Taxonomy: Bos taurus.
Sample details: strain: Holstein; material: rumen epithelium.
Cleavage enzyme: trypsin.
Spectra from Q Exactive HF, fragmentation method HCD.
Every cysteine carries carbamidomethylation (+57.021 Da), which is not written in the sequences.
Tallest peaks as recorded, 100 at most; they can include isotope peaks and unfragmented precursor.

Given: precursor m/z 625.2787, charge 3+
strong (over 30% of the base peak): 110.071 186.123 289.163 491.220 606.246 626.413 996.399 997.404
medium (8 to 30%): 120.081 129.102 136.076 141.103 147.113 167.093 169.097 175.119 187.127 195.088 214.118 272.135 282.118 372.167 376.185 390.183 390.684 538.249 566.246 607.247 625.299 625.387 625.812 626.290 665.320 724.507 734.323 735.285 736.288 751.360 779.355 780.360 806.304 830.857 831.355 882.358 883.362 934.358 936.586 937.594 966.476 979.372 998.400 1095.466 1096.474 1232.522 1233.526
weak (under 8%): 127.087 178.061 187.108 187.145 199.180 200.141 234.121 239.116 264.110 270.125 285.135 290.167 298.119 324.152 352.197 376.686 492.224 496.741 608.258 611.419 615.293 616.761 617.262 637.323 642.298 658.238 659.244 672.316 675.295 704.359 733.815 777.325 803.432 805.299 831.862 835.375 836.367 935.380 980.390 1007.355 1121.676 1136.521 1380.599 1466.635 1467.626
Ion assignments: immonium H 110.071 | immonium F 120.081 | internal GH-CO 167.093 | y1 175.119 | a2 186.123 | a2 13C 187.127 | internal GH 195.088 | b2 214.118 | b5-H2O++ 239.116 | internal GHS-H2O 264.110 | y2-NH3 272.135 | internal GHS 282.118 | internal FH 285.135 | y2 289.163 | y2 13C 290.167 | internal HSF 372.167 | b7++ 390.183 | b7++ 13C 390.684 | y4 491.220 | y4 13C 492.224 | b9++ 496.741 | y5 606.246 | y5 13C 607.247 | y10-NH3++ 608.258 | y10++ 616.761 | y10++ 13C 617.262 | b6 642.298 | y12++ 733.815 | y12++ 13C 734.323 | y6 735.285 | y6 13C 736.288 | a7 751.360 | b7 779.355 | b7 13C 780.360 | y14++ 830.857 | y14++ 13C 831.355 | y14++ 13C2 831.862 | y7 882.358 | y7 13C 883.362 | y8-NH3 979.372 | y8 996.399 | y8 13C 997.404 | y8 13C2 998.400 | y9 1095.466 | y9 13C 1096.474 | y10 1232.522 | y10 13C 1233.526 | y12 1466.635 | y12 13C 1467.626
Assignment: NVGHSFHVNFEDSDNR
ID confidence: very strong
Molecular formula: C79H112N26O28 | Explained intensity: 65% | Bond coverage: 11 of 15 | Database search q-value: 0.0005 | Observed mass: 1872.814 Da | Specificity: one end was not made by the enzyme | Residues the ladder does not order: N1-V2, G3-H4, S5-F6, S13-D14